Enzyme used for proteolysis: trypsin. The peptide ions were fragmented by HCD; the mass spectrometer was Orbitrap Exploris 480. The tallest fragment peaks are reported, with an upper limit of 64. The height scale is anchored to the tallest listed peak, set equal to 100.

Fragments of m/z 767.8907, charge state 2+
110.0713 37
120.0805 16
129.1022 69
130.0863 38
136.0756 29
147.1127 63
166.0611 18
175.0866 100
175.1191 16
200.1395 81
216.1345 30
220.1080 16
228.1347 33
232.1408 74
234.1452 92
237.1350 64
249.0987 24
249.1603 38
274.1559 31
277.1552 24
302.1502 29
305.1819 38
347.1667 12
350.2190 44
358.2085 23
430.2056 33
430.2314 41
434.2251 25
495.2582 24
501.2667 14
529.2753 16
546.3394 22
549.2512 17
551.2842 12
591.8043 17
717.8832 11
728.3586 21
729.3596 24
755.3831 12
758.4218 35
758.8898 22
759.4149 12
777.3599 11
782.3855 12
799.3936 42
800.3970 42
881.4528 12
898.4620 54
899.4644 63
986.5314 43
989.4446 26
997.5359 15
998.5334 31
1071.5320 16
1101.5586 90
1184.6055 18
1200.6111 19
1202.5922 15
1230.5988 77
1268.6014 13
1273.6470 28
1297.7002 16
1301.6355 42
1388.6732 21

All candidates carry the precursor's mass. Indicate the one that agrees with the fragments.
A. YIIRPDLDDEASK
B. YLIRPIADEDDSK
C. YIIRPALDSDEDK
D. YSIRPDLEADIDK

Selected: A, YIIRPDLDDEASK. Compare the matched b and y ions: 16 for A, 7 for B, 6 for C and 3 for D.

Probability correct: 0.99
Peaks accounted for: y1 at 147.11 | y2 at 234.15 | y3 at 305.18 | y4 at 434.23 | y5 at 549.25 | y7 at 777.36 | y9 at 989.44 | b2 at 277.16 | b4 at 546.34 | b6 at 758.42 | b8 at 986.53 | b9 at 1101.56 | b9^2+ at 551.28 | b10 at 1230.60 | b11 at 1301.64 | b12 at 1388.67 | y1-18 at 129.10 | y1-17 at 130.09 | y2-18 at 216.13 | a2 at 249.16 | a11 at 1273.65 | precursor-18^2+ at 758.89 | Y immonium at 136.08